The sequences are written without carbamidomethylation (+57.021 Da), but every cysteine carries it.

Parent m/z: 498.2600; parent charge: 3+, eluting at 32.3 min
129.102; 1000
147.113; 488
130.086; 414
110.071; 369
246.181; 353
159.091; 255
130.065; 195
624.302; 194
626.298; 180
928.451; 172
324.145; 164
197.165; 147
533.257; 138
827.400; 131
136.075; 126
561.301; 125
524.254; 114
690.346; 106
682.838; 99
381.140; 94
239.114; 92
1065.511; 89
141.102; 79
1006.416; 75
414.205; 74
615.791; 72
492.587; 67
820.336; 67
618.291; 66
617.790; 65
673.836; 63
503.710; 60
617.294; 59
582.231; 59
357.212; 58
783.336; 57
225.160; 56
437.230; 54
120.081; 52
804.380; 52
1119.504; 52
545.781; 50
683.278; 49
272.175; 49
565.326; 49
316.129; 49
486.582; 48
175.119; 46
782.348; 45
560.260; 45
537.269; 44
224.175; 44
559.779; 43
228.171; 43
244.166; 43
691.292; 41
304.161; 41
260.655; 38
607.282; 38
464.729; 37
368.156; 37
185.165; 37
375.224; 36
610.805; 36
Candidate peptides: {"KLWHTHEWEVK": "very strong"}
PTMs: none | Chemical formula: C71H101N19O17 | Calculated monoisotopic mass: 1491.7623 Da | Precursor error: -2.8 ppm | Bond coverage: 10 of 10 | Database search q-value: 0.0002
Annotated peaks: 147.113 -> y1; 246.181 -> y2; 375.224 -> y3; 561.301 -> y4; 690.346 -> y5; 827.400 -> y6; 414.205 -> y6^2; 928.451 -> y7; 464.729 -> y7^2; 1065.511 -> y8; 533.257 -> y8^2; 626.298 -> y9^2; 682.838 -> y10^2; 565.326 -> b4; 559.779 -> b8^2; 624.302 -> b9^2; 673.836 -> b10^2; 129.102 -> y1-H2O; 130.086 -> y1-NH3; 228.171 -> y2-H2O; 357.212 -> y3-H2O; 524.254 -> y8-H2O^2; 617.294 -> y9-H2O^2; 617.790 -> y9-NH3^2; 224.175 -> b2-H2O; 225.160 -> b2-NH3; 615.791 -> b9-NH3^2; 492.587 -> prec-NH3^3; 239.114 -> int. HT; 316.129 -> int. EW; 324.145 -> int. WH; 368.156 -> int. THE; 437.230 -> int. LWH; 582.231 -> int. HEWE; 110.071 -> H immonium; 159.091 -> W immonium; 618.291 -> y9-NH3^2 13C

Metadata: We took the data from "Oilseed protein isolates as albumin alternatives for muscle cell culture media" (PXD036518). The study tests bulk oilseed protein isolates from rapeseed, cottonseed and soybean as cheap replacements for recombinant albumin in serum-free media for bovine muscle stem cells. The isolates were characterized by shotgun proteomics to relate their protein composition to their function in culture. Sample details: organism: Brassica napus; material: rapeseed protein isolate; extract: alkaline extraction, acid precipitation, soluble at pH 7.2, ultrafiltration 3 kDa. Protease for the digest: trypsin. Fragmentation was carried out by HCD, with Orbitrap Exploris 480 as the instrument.